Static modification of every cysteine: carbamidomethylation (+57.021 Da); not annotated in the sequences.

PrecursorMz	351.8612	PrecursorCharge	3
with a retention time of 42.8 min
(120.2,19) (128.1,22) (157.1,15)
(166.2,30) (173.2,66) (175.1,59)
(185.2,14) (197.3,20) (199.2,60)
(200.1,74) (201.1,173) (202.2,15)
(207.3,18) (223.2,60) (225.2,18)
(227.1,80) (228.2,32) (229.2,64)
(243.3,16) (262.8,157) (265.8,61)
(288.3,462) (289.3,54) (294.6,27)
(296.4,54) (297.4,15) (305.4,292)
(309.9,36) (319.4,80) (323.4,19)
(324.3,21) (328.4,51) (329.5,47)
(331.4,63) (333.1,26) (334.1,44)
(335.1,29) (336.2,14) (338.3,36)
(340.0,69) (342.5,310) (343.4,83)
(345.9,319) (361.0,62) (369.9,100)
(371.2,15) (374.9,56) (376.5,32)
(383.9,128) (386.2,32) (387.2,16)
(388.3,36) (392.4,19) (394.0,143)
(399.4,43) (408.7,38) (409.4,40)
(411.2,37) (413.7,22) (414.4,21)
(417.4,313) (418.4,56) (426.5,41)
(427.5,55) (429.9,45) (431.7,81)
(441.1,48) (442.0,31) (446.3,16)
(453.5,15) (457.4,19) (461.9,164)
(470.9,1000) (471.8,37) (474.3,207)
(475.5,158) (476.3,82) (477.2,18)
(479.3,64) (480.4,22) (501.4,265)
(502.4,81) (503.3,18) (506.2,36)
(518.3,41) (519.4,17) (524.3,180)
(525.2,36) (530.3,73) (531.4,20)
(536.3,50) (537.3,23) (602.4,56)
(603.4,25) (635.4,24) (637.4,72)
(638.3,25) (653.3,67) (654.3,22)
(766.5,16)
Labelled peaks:
175.1  y1 +R
288.3  y2 +I
417.4  y3 +E
530.3  y4 +L
470.9  y8++
201.1  b2 +LS
338.3  b3 +H
524.3  b5 +AD
262.8  b5++
637.4  b6 +L
319.4  b6++
383.9  b7++ +E
461.9  y8-H2O++
173.2  a2
345.9  parent-H2O+++
418.4  y3 isotope
525.2  b5 isotope
531.4  y4 isotope
638.3  b6 isotope
Suggested sequence: LSHADLEIR
Reliability: confident
Runners-up: nothing close
Molecular formula: C45H76N14O15
Theoretical neutral mass: 1052.5615 Da
Share of listed intensity explained: 45%
Bond coverage: 7 of 8
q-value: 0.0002
From protein: Major vault protein (CGI_10024475, K1QQR1)
Residues the ladder does not order: A4-D5

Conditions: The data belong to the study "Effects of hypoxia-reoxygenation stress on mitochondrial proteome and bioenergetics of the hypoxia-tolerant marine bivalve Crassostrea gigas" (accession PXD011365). The sample originates from Magallana gigas. Experimental condition: material: gill mitochondria; extract: phosphoprotein-enriched mitochondrial proteins. Protein digestion was performed with trypsin. How were the ions fragmented? By CID. Expect fragment mass errors of up to 0.5 m/z.